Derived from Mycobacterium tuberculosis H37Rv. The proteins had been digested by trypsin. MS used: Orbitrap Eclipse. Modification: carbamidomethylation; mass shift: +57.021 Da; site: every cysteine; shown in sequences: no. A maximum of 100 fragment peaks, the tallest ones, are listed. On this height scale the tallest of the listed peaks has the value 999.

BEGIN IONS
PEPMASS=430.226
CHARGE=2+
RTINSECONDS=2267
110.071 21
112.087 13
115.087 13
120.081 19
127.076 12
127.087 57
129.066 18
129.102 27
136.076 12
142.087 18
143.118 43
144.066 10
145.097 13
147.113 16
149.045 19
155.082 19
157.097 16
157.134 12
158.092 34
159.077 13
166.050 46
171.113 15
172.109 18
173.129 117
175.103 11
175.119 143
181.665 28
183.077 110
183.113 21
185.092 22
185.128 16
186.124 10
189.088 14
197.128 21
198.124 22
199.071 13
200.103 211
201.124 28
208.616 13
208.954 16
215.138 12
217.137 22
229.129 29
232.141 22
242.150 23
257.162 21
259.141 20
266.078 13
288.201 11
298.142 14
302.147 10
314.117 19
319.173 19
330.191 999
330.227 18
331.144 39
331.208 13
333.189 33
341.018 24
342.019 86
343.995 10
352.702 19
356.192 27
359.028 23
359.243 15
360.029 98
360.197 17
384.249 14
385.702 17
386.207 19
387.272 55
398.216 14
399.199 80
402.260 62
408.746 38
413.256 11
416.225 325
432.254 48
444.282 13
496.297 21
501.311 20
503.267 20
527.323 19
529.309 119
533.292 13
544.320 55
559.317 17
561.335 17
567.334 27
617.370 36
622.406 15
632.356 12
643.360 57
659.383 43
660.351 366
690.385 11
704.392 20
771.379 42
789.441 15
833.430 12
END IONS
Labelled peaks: 175.119 (y_1+ +R); 232.141 (y_2+ +G); 319.173 (y_3+ +S); 416.225 (y_4+ +P); 208.616 (y_4++); 529.309 (y_5+ +L); 660.351 (y_6+ +M); 200.103 (b_2+ +AQ); 331.144 (b_3+ +M); 158.092 (y_1-NH3+); 302.147 (y_3-NH3+); 398.216 (y_4-H2O+); 399.199 (y_4-NH3+); 771.379 (y_7-NH3+); 385.702 (y_7-H2O++); 183.077 (b_2-NH3+); 314.117 (b_3-NH3+); 172.109 (a_2+); 112.087 (Imm-R-NH3)
Plausible peptides:
* AQMLPSGR (99%)
PTMs: none | Explained intensity: 35% | Backbone bonds with an ion: 6 of 7 | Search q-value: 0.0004 | Protein match: Probable restriction system protein Mrr (mrr, I6Y9K2) | Protein positions: 44-51 | Protein's organism: Mycobacterium tuberculosis | Precursor neutral mass: 858.437 Da | Order taken from the database: A1-Q2